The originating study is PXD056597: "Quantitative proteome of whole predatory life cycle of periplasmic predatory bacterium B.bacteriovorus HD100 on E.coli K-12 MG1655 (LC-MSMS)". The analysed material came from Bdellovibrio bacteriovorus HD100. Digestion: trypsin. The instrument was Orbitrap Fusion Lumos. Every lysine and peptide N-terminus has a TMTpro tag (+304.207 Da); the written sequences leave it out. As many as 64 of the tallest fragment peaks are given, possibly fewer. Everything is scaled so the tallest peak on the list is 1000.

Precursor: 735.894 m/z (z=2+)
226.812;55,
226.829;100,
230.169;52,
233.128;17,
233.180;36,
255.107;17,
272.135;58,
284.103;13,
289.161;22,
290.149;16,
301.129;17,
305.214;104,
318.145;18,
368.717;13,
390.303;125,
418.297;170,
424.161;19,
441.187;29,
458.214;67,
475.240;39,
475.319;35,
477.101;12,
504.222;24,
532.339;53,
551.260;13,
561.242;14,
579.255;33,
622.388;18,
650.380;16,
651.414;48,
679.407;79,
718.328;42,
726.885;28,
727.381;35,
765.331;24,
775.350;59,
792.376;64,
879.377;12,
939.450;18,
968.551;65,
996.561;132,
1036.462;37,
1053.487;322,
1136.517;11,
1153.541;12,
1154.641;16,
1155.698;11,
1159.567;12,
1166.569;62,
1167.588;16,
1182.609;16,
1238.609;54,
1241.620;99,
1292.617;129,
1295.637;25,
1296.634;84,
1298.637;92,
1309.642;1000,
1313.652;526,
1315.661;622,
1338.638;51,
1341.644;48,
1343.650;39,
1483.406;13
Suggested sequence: IGGFGPYWNR
Assignment confidence: 99%
Elemental formula: C64[13C]7H100N16[15N]2O16
Calculated mass: 1469.7740 Da
Protein: Chemotaxis protein (B9G79_06760, A0A1Z3N797)
Protein positions: 131-140
Neutral mass: 1469.773 Da
Order not shown by the fragments: G5-Y7, N9-R10
Assignments: y9 at 1053.487, b1 at 418.297, a1 at 390.303, tag ion at 305.214, b4 at 679.407, y3-NH3 at 458.214, y6 at 792.376, y6-NH3 at 775.350, y2-NH3 at 272.135, b3 at 532.339, a4 at 651.414, y5-NH3 at 718.328, y3 at 475.240, y9-NH3 at 1036.462, precursor-NH3++ at 727.381, b2 at 475.319, precursor-H2O++ at 726.885, int(GPYW) at 504.222, y2 at 289.161, int(GPY) at 318.145, y7 at 939.450, int(PYWN) at 561.242